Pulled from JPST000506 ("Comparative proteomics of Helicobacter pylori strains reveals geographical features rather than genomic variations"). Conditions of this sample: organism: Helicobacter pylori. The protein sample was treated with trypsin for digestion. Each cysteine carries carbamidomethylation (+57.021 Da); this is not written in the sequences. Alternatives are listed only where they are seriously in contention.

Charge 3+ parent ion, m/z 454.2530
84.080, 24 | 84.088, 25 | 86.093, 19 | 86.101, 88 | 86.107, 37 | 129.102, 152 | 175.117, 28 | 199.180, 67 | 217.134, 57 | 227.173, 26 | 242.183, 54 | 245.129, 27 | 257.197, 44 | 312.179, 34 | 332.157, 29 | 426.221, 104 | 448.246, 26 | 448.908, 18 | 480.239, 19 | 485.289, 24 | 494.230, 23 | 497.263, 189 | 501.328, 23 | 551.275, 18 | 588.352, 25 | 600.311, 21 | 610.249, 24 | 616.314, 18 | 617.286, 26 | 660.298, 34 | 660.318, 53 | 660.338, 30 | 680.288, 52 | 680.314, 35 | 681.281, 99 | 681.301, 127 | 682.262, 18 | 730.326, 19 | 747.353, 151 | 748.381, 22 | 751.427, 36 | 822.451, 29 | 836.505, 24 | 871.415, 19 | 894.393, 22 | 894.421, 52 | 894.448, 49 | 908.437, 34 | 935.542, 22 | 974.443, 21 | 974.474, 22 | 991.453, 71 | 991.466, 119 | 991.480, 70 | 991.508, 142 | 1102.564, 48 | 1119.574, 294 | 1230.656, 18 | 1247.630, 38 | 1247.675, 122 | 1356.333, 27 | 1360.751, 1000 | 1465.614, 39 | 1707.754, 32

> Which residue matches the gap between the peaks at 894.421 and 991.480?
The spacing of 97.059 matches proline (P), whose residue mass is 97.053.

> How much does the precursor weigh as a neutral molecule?
1359.737 Da, where the mass equals 3 times (m/z − 1.00728).

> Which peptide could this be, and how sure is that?
IKKPFSYANHR
Probability correct: 99%

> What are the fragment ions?
y1+ 175.117
y2+ 312.179
y3+ 426.221
y4+ 497.263
y5+ 660.318
y6+ 747.353
y7+ 894.421
y8+ 991.480
y9+ 1119.574
y10+ 1247.675
b2+ 242.183
b8+ 935.542
y4-NH3+ 480.239
y6-NH3+ 730.326
y8-NH3+ 974.443
y9-NH3+ 1102.564
y9-H2O++ 551.275
y10-NH3+ 1230.656
prec-H2O+++ 448.246
prec+ 1360.751
internal PFS 332.157
internal KKPF 501.328
internal PFSYAN 680.314
immonium K-NH3 84.080

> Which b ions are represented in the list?
b2 and b8.